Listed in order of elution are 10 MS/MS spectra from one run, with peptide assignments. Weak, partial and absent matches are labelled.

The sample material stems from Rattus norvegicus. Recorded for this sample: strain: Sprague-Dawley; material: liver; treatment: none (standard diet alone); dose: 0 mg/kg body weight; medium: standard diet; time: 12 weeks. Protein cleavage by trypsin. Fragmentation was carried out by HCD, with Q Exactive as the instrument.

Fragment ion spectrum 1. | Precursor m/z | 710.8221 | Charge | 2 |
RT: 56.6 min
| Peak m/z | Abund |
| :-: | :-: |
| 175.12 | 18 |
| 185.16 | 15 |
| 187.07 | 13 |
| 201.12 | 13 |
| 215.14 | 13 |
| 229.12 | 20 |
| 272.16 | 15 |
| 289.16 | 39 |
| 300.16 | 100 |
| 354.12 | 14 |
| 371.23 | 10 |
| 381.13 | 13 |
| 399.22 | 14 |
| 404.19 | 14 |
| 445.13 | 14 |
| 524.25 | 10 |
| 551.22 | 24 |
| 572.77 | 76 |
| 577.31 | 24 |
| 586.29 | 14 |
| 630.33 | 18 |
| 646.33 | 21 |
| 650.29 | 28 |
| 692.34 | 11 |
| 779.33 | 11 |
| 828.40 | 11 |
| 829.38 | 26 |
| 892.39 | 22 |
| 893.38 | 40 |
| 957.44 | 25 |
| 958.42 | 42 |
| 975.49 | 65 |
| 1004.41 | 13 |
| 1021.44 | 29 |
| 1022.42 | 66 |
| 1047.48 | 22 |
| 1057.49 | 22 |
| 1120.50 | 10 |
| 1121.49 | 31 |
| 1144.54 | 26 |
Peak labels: 175.12 [y1]; 187.07 [b2]; 201.12 [DI-CO internal]; 229.12 [DI internal]; 272.16 [a3]; 289.16 [y2]; 300.16 [b3]; 371.23 [a4]; 399.22 [b4]; 404.19 [y3]; 551.22 [y4]; 586.29 [y5-CH4SO]; 650.29 [y5]; 779.33 [y6]; 829.38 [y7-CH4SO]; 893.38 [y7]; 958.42 [y8-CH4SO]; 1004.41 [y8-H2O]; 1022.42 [y8]; 1057.49 [y9-CH4SO]; 1121.49 [y9]
Peptide: ADIVENQ[Deamidated]VM[Oxidation]DNR
Conf.: 90%
Other contenders: ADIVEN[Deamidated]QVM[Oxidation]DNR (5%)
Calculated mass: 1419.6300 Da; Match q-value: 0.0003; Neutral mass: 1419.630 Da; Stretches of unproven order: A1-D2

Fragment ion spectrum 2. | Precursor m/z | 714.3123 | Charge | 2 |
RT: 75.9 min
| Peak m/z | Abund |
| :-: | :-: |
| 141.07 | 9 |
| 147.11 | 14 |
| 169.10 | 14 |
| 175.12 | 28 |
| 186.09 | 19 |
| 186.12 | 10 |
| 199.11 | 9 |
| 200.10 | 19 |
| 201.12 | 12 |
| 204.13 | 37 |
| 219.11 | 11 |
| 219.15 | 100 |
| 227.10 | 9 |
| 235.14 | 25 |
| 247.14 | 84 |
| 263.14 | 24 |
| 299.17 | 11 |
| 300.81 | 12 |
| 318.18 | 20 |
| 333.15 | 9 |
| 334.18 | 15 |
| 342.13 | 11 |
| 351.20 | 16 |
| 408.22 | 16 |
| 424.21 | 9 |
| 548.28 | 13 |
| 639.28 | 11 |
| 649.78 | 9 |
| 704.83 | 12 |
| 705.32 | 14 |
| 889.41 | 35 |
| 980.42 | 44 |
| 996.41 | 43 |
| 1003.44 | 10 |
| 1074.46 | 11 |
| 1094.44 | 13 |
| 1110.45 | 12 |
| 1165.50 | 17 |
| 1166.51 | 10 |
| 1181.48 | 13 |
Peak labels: 147.11 [y1]; 186.09 [AN internal]; 186.12 [y2-H2O]; 204.13 [y2]; 219.11 [FA internal]; 219.15 [a2]; 247.14 [b2]; 318.18 [b3]; 333.15 [FAN internal]; 334.18 [y3-NH3]; 351.20 [y3]; 408.22 [y4]; 639.28 [y6]; 996.41 [y9]; 1110.45 [y10]; 1181.48 [y11]
Peptide: VFANP[Oxidation]EDC[Carbamidomethyl]AGFGK
Conf.: 35%
Other contenders: none in contention
Neutral mass: 1426.610 Da

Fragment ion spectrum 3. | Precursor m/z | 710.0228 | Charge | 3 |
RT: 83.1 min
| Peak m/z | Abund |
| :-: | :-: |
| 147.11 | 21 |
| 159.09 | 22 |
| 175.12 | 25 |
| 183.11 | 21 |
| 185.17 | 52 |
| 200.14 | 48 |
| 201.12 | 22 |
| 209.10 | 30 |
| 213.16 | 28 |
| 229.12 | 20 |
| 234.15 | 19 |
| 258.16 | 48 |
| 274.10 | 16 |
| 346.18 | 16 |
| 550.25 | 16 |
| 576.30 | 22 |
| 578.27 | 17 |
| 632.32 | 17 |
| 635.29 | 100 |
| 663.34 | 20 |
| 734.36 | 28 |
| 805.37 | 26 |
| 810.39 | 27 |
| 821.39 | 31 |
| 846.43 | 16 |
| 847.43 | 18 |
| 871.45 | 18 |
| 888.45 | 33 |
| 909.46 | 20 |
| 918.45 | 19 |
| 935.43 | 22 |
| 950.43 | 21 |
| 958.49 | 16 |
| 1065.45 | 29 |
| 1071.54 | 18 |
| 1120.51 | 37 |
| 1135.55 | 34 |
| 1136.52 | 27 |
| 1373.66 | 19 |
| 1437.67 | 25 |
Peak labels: 147.11 [y1]; 209.10 [b2]; 234.15 [y2]; 550.25 [b5]; 576.30 [y5]; 663.34 [b6]; 909.46 [b8]; 1120.51 [y10]
Peptide: AHGHFLFVVGEDDKNLN[Deamidated]SK
Conf.: 50%
Other contenders: AHGHFLFVVGEDDKN[Deamidated]LNSK (40%)
Protein match: Bile acid-CoA:amino acid N-acyltransferase (Baat, Q63276); Species: Rattus norvegicus; Neutral mass: 2127.047 Da

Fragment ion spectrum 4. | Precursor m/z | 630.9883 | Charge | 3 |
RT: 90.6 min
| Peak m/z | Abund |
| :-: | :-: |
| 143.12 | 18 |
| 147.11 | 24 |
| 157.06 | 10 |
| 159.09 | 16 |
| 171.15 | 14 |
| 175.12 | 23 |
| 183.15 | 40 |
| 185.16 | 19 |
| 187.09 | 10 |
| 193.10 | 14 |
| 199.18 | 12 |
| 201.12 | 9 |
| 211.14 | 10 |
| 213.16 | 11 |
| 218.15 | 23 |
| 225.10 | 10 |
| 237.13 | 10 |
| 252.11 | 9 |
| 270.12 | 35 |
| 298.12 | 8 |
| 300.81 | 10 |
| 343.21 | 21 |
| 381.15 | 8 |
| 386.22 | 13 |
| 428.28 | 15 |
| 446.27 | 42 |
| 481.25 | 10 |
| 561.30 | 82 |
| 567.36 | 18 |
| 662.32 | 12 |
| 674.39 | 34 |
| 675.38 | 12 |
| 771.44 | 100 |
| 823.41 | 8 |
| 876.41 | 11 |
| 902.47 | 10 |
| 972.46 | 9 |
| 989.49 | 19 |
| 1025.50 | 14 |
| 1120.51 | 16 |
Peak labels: 175.12 [y1]; 183.15 [PL-CO internal]; 211.14 [PL internal]; 381.15 [HEN internal]; 386.22 [y7++]; 446.27 [y4]; 561.30 [y5]; 674.39 [y6]; 771.44 [y7]; 876.41 [b7]; 902.47 [y8]; 972.46 [b8-NH3]; 989.49 [b8]; 1120.51 [b9]
Peptide: FKHENYGLMPLN[Deamidated]GTLR
Conf.: 90%
Other contenders: none in contention
Calculated mass: 1889.9458 Da; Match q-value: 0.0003; Protein match: Flavin-containing monooxygenase 3 (Fmo3, Q9EQ76); Species: Rattus norvegicus; Neutral mass: 1889.943 Da; Stretches of unproven order: F1-G7, G13-L15

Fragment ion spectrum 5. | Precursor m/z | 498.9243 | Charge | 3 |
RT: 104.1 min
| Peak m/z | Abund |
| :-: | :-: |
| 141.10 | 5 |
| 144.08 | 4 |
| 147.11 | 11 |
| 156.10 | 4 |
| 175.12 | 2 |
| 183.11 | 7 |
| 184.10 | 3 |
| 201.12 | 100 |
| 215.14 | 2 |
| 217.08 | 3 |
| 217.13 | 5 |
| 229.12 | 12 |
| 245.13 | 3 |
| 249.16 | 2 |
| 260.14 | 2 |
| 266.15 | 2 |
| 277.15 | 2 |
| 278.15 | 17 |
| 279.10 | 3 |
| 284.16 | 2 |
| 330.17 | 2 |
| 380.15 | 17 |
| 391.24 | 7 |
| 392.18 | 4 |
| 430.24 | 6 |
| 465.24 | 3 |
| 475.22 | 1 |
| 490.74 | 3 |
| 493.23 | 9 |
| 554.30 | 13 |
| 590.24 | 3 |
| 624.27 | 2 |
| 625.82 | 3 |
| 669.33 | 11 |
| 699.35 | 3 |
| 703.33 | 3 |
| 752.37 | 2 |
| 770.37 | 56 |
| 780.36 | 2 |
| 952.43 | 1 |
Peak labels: 175.12 [y1]; 217.13 [a2]; 245.13 [b2]; 430.24 [y4]; 625.82 [y11++]; 699.35 [y12++]; 952.43 [b8]
Peptide: PFVELETNLPASR with a sodium ion in place of a proton (+21.982 Da) (unlocalised)
Conf.: 35%
Other contenders: none in contention
Neutral mass: 1493.751 Da

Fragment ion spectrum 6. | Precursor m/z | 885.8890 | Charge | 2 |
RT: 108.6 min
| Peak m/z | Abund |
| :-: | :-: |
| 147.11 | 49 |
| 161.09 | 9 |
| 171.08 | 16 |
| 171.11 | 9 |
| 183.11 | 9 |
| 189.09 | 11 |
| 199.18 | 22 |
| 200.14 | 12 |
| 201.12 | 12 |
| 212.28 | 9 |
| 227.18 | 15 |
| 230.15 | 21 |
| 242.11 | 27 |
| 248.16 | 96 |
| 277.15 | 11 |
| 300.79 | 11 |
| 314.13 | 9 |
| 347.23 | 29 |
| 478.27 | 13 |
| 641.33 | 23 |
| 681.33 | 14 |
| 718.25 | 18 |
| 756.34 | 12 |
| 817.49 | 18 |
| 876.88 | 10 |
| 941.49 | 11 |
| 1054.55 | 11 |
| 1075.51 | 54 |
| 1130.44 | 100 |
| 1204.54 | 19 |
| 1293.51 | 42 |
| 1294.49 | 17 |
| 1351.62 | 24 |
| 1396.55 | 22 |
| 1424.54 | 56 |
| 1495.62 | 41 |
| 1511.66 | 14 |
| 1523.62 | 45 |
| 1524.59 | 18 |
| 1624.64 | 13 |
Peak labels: 147.11 [y1]; 161.09 [a2]; 171.08 [b2-H2O]; 183.11 [SL-H2O internal]; 189.09 [b2]; 201.12 [SL internal]; 230.15 [y2-H2O]; 242.11 [b3-H2O]; 248.16 [y2]; 347.23 [y3]; 478.27 [y4]; 641.33 [y5]; 718.25 [b6]; 876.88 [precursor-H2O++]; 1130.44 [b10]; 1204.54 [y10]; 1293.51 [b11]; 1351.62 [y11]; 1396.55 [a12]; 1424.54 [b12]; 1495.62 [a13]; 1511.66 [y12]; 1523.62 [b13]
Peptide: TSAC[Carbamidomethyl]FEPSLDYMVTK plus a sodium ion in place of a proton (+21.982 Da), site not determined
Conf.: 90%
Other contenders: none in contention
Protein match: Carbamoyl-phosphate synthase [ammonia], mitochondrial (Cps1, P07756); Species: Rattus norvegicus; Neutral mass: 1769.763 Da

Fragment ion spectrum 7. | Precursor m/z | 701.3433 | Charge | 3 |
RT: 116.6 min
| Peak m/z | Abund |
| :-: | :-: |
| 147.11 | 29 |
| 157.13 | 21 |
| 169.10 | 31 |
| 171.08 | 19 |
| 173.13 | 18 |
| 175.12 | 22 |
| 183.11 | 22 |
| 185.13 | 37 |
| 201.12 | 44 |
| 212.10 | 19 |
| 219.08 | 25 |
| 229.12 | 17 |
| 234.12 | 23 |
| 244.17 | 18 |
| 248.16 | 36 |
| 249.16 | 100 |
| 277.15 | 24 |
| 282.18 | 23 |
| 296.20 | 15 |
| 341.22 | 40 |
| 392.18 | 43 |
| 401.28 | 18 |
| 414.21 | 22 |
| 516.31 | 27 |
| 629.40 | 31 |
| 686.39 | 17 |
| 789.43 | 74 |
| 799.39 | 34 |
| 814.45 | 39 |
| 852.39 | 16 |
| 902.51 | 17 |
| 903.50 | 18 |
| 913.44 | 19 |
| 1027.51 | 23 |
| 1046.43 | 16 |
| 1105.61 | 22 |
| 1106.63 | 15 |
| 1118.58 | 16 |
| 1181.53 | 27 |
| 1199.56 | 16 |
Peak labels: 147.11 [y1]; 248.16 [y2]; 249.16 [a2]; 277.15 [b2]; 392.18 [b3]; 799.39 [y14++]; 852.39 [y7]; 913.44 [y16++]
Peptide: YIDIGPNGLLH[Carbamidomethyl]EVTC[Carbamidomethyl]DTK
Conf.: 35%
Other contenders: none in contention
Neutral mass: 2101.008 Da

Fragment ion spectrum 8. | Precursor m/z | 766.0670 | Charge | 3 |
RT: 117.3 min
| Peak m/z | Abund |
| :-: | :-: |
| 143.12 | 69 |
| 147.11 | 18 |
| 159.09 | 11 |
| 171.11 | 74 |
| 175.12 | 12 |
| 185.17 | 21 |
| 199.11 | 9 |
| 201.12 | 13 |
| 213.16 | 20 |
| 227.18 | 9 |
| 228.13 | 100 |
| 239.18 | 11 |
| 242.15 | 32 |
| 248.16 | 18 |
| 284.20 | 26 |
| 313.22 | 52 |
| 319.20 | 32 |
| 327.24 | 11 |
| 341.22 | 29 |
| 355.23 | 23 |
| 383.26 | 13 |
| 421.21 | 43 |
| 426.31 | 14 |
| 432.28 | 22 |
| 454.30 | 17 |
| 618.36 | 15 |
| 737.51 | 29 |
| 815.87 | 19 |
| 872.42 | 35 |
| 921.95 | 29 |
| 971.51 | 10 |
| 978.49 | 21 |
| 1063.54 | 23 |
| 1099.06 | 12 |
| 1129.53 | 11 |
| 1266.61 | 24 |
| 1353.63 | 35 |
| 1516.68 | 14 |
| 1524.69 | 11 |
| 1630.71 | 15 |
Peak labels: 143.12 [a2]; 147.11 [y1]; 159.09 [imm W]; 171.11 [b2]; 185.17 [LV-CO internal]; 213.16 [LV internal]; 227.18 [LL internal]; 228.13 [b3]; 242.15 [AGL internal]; 248.16 [y2]; 284.20 [GLL internal]; 313.22 [a4]; 319.20 [y3]; 341.22 [b4]; 355.23 [AGLL internal]; 383.26 [GLLV internal]; 426.31 [a5]; 432.28 [y4]; 454.30 [b5]; 618.36 [y5]; 815.87 [y13++]; 872.42 [y14++]; 921.95 [y15++]; 978.49 [y16++]; 1063.54 [y18++]; 1099.06 [y19++]; 1129.53 [y9]; 1266.61 [y10]; 1353.63 [y11]; 1516.68 [y12]
Peptide: VAGLLVLNYSHD[Dehydrated]YNHWLATK
Conf.: 85%
Other contenders: none in contention
Calculated mass: 2295.1800 Da; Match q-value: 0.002; Protein match: Carbamoyl-phosphate synthase [ammonia], mitochondrial (Cps1, P07756); Species: Rattus norvegicus; Neutral mass: 2295.179 Da; Stretches of unproven order: D12-H15

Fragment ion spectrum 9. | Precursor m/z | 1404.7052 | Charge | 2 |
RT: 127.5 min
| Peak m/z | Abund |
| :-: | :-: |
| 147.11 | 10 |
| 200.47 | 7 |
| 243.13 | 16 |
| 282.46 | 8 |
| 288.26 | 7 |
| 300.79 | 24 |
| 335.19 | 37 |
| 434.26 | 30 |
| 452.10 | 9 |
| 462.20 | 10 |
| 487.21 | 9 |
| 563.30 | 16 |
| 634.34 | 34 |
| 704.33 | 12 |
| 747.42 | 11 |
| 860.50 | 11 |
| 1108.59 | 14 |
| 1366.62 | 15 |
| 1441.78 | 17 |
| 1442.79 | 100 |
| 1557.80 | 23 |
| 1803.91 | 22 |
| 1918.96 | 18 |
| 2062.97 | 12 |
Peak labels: 147.11 [y1]; 243.13 [b2]; 335.19 [y3]; 434.26 [y4]; 462.20 [FEGQ internal]; 563.30 [y5]; 634.34 [y6]; 704.33 [b6]; 747.42 [y7]; 860.50 [y8]; 1366.62 [b12]; 1442.79 [y13]; 1557.80 [y14]; 1918.96 [y17]
Peptide: IEFEGQSVDFVDPNKQN[Deamidated]LIAEVSTK
Conf.: 55%
Other contenders: IEFEGQSVDFVDPN[Deamidated]KQNLIAEVSTK (30%); IEFEGQSVDFVDPNKQ[Deamidated]NLIAEVSTK (10%)
Protein match: Carbamoyl-phosphate synthase [ammonia], mitochondrial (Cps1, P07756); Species: Rattus norvegicus; Neutral mass: 2807.396 Da

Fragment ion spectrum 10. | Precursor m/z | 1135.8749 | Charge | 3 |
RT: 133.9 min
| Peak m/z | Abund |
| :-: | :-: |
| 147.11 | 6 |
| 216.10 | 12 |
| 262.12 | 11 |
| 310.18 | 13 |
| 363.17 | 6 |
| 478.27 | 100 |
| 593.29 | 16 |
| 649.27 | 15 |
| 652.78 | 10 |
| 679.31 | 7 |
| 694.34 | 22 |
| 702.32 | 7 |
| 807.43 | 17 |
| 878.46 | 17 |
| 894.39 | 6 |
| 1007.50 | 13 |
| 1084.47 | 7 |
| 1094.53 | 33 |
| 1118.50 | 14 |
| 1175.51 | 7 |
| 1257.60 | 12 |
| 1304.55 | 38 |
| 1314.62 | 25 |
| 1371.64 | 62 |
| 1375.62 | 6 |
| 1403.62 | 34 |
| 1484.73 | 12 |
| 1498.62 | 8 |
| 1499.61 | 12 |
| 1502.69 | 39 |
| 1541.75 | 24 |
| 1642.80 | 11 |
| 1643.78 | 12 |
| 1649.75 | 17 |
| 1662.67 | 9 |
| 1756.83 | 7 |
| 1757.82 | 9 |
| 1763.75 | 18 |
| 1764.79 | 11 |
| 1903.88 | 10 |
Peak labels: 147.11 [y1]; 216.10 [NT internal]; 262.12 [FN internal]; 310.18 [y2]; 363.17 [FNT internal]; 478.27 [y4]; 593.29 [y5]; 649.27 [b6]; 652.78 [b13++]; 694.34 [y6]; 702.32 [b14++]; 807.43 [y7]; 878.46 [y8]; 1007.50 [y9]; 1094.53 [y10]; 1118.50 [b11]; 1175.51 [b12]; 1257.60 [y11]; 1304.55 [b13]; 1314.62 [y12]; 1371.64 [y13]; 1403.62 [b14]; 1484.73 [y14]; 1502.69 [b15]; 1541.75 [y15]; 1642.80 [y16]; 1649.75 [b16]; 1756.83 [y17]
Peptide: GYSFGHPS[Formyl]SVAGEVVFNTGLGGYSEALTDPAYK
Conf.: 45%
Other contenders: GYSFGHPSS[Formyl]VAGEVVFNTGLGGYSEALTDPAYK (45%)
Protein match: Carbamoyl-phosphate synthase [ammonia], mitochondrial (Cps1, P07756); Species: Rattus norvegicus; Neutral mass: 3404.603 Da